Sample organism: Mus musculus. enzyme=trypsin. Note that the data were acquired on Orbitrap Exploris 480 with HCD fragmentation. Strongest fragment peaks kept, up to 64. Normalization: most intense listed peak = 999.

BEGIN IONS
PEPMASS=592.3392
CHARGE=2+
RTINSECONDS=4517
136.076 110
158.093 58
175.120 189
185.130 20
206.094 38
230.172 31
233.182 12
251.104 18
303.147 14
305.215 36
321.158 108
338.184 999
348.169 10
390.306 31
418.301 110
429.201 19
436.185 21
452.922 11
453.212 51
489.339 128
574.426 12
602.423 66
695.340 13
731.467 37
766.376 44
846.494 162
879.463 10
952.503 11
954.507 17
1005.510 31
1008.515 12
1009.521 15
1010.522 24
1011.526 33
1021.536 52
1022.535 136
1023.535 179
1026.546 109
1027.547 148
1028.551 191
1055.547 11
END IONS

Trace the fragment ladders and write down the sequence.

The precursor sits at m/z 592.3392 with charge 2+, so the neutral mass is 1182.664 Da.

From the C-terminus, the y series, with water plus one proton (19.018) as its origin:
y1 175.120: +156.102 = R
y2 338.184: +163.064 = Y
y3 453.212: +115.028 = D
y5 695.340: +242.128 = a gap that could be E + L/I
y6 766.376: +71.036 = A
From: last y ion; to: whole peptide (MH+); difference: 417.30 = L/I with the terminal +304.21

b ladder from the N-terminus, baseline proton = 1.007:
b1 418.301: +417.294 = L/I with the terminal +304.21
b2 489.339: +71.038 = A
b3 602.423: +113.084 = L/I
b4 731.467: +129.044 = E
b5 846.494: +115.027 = D
From the final b ion to the full peptide (MH+, water subtracted): 319.17 = a gap that could be R + Y

The peptide comes out as [TMTpro]-LAIEDYR, calculated mass 1182.657 Da. Caveat: nothing in these steps tells L from I.

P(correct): 99%
Fragment annotation: 136.08: imm(Y), 158.09: y1-NH3, 175.12: y1, 185.13: internal AI, 305.22: whole tag, 321.16: y2-NH3, 338.18: y2, 390.31: a1, 418.30: b1, 429.20: internal AIED, 436.19: y3-NH3, 453.21: y3, 489.34: b2, 574.43: a3, 602.42: b3, 695.34: y5, 731.47: b4, 766.38: y6, 846.49: b5